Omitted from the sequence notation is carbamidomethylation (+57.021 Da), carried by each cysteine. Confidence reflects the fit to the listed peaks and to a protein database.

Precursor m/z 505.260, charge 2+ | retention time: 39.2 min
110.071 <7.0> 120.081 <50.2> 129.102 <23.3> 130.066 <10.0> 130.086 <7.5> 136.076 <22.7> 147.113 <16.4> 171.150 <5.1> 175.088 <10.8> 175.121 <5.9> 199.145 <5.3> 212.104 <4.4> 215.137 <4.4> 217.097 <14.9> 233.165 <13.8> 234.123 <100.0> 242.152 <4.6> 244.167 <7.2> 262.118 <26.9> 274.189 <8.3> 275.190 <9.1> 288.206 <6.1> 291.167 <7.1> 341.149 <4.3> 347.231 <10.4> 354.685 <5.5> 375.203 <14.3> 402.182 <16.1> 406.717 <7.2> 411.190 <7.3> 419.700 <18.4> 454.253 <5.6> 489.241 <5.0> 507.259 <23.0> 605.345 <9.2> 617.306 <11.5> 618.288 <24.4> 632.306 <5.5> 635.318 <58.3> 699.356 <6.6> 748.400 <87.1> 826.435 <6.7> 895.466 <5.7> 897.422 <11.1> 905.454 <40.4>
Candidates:
1. NFIQCLSK: confident
Elemental formula: C44H72N12O13S
Calculated monoisotopic mass: 1008.5063 Da
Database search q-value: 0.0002
Observed mass: 1008.505 Da
Order taken from the database: L6-S7
Peak annotations: F immonium 120.081, y(1)-H2O 129.102, y(1)-NH3 130.086, y(1) 147.113, a(2) 234.123, internal-IQ 242.152, b(2) 262.118, y(3) 347.231, b(3) 375.203, internal-IQC 402.182, y(4)-H2O 489.241, y(4) 507.259, y(5)-H2O 617.306, y(5)-NH3 618.288, y(5) 635.318, y(6) 748.400, y(7) 895.466

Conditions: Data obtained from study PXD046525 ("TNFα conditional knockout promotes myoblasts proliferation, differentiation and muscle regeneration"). Organism of origin: Mus musculus. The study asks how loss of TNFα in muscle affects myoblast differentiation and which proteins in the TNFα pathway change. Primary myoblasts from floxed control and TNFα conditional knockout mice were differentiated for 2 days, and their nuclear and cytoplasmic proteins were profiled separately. Conditions of this sample: material: primary myoblasts; genotype: floxed control (Tnf flox); time: 2 days differentiation; extract: nuclear protein fraction. Peptides were produced with trypsin as the protease. Instrument: Orbitrap Exploris 480; fragmentation: HCD.